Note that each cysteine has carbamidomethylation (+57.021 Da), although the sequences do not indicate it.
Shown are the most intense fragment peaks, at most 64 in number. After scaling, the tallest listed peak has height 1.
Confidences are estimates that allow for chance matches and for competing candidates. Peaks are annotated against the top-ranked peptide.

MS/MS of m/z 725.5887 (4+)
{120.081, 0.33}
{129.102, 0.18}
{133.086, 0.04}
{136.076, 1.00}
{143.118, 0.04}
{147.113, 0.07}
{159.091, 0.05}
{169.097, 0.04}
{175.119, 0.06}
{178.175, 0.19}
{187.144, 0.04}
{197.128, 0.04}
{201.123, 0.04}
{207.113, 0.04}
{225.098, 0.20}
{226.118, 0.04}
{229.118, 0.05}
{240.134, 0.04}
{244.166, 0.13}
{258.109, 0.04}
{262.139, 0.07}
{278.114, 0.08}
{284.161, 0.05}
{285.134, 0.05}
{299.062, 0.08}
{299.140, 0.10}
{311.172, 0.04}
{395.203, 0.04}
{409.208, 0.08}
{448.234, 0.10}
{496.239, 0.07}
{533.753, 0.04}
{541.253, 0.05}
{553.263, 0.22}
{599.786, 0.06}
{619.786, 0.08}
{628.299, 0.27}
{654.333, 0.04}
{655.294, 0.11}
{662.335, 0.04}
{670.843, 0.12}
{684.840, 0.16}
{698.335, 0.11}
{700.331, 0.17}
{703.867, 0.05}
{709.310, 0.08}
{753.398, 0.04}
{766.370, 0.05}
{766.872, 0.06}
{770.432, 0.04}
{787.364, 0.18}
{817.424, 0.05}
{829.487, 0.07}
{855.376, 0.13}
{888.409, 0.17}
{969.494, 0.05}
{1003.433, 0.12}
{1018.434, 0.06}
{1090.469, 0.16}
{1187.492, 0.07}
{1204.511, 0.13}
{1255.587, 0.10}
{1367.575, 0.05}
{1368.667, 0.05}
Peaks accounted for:
y1 +K: 147.113
y2 +P: 244.166
y7: 770.432
b2 +HF: 285.134
b5 +ANA: 541.253
b6 +N: 655.294
b8 +AE: 855.376
b9 +Y: 1018.434
y1-18: 129.102
b7-17: 709.310
AAD internal: 258.109
F immonium: 120.081
Y immonium: 136.076
First choice: HFANANAEYFAADYESAEQALNEVPK (confidence 90%)
Modified residues: none | Elemental formula: C129H183N33O44 | Monoisotopic mass: 2898.3097 Da | Explained intensity: 35% | Bonds covered: 8 of 25 | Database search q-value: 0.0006 | Neutral mass: 2898.326 Da
Apparently also in the isolation window: SHGLKPMAFNDGIYYNSDTSFGSFDK (4+, m/z 725.33): b2 225.098, y2 262.139, b4 395.203, y3 409.208, y4 496.239, y5 553.263, y6 700.331, y7 787.364, y8 888.409, b9 969.494, y9 1003.433, y10 1090.469, y11 1204.511, b12 1255.587, y12 1367.575, b13 1368.667

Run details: Proteins were subjected to digestion with trypsin. Spectra were acquired by HCD fragmentation; the instrument was Orbitrap Fusion Lumos.